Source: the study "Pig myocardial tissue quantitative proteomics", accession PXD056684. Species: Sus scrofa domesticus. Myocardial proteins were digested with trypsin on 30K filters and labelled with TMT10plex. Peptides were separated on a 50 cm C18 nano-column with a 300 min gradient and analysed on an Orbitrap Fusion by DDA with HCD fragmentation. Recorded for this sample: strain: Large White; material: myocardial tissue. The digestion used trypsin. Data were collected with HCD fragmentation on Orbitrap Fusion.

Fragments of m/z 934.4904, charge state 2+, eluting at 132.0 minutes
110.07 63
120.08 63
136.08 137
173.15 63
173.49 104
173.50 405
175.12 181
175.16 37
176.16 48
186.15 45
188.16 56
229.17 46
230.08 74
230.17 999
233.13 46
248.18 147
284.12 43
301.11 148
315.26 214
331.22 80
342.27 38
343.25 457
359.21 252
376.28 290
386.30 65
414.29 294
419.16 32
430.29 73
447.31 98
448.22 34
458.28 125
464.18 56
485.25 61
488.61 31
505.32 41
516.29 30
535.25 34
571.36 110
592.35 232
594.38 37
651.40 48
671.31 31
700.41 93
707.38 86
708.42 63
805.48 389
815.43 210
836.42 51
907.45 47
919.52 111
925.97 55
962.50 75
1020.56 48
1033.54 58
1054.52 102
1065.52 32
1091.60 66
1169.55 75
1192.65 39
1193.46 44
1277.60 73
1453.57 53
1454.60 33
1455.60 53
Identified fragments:
ion	m/z
y1	376.28
y2	447.31
y3	594.38
y4	651.40
y5	708.42
y6	805.48
y7	919.52
y8	1020.56
y9	1091.60
y10	1192.65
b3	230.08
b4	301.11
b5	464.18
y2-NH3	430.29
precursor-NH3 2+	925.97
F immonium	120.08
Y immonium	136.08
tag ion	230.17
Peptide: DGGAYVLTATNPGGFAK[+229.1629]
ID confidence: 0.99
Theoretical neutral mass: 1866.9679 Da | Error: -0.9 ppm | Explained intensity: 38% | Bond coverage: 13 of 16 | Observed mass: 1866.966 Da | Order taken from the database: D1-G3, V6-L7